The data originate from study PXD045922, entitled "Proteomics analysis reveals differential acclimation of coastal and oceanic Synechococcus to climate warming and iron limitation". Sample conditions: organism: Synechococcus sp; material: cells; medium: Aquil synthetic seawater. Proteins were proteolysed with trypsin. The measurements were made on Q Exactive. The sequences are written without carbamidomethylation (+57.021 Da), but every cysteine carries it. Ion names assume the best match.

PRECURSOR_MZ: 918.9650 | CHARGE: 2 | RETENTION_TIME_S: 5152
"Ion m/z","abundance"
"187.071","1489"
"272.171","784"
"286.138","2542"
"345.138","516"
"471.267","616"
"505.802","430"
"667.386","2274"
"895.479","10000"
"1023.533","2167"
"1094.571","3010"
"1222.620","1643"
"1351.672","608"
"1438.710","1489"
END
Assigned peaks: y9 = 895.479, y11 = 1094.571, b3 = 286.138, y7 = 667.386, y10 = 1023.533, y12 = 1222.620, b2 = 187.071, y14 = 1438.710, y2 = 272.171, y5 = 471.267, y13 = 1351.672, internal SEQ = 345.138
ID: GEVLSEQAQPMPVGAAPR
Confidence: secure
Alternatives: nothing close
PTMs: none
Error: -2.5 ppm
Intensity explained: 98%
Cleavages seen: 11 of 17
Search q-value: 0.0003
Measured neutral mass: 1835.915 Da